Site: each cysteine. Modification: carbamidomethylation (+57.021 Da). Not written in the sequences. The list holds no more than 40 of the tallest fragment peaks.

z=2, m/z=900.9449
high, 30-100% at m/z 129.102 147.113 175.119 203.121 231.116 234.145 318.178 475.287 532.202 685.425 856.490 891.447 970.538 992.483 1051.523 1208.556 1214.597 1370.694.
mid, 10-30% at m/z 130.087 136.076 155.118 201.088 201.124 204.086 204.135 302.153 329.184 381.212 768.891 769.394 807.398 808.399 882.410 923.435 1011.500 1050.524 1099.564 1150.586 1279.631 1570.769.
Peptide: VMAEGVDENGNPITQVK [99%]
Elemental formula: C75H125N21O28S
Intensity explained: 50%
Order taken from the database: V1-M2, G5-V6, G10-N11, P12-I13, T14-V16
Ions assigned:
y11: 1214.597
y1-H2O: 129.102
y6: 685.425
b2: 231.116
y4: 475.287
y1: 147.113
y8: 856.490
a2: 203.121
y13: 1370.694
y9: 970.538
b3: 302.153
y10: 1099.564
y1-NH3: 130.087
int. AE: 201.088
y15: 1570.769
int. TQV: 329.184

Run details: Digest: trypsin.